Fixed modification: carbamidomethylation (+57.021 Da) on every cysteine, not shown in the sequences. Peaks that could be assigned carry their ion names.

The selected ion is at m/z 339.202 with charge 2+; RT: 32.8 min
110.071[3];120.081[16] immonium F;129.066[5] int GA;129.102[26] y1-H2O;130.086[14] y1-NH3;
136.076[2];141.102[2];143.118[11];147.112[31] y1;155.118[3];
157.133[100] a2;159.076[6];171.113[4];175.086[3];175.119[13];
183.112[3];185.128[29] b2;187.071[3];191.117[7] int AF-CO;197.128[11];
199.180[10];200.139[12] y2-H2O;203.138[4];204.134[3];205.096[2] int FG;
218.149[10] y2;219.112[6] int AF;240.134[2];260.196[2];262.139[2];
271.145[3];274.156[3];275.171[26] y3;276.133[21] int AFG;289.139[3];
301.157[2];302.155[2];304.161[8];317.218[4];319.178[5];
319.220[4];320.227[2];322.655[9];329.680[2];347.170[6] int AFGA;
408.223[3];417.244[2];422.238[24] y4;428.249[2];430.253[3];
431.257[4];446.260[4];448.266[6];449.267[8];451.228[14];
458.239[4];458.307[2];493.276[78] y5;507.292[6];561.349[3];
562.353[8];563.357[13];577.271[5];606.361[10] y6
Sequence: ALAFGAK - confident
Mods: none
Elemental formula: C32H52N8O8
Explained intensity: 66%
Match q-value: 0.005

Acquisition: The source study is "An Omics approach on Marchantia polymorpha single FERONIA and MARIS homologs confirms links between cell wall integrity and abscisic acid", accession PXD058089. organism=Marchantia polymorpha. The digest was prepared with trypsin. Instrument used: Q Exactive Plus. Fragmentation used: HCD.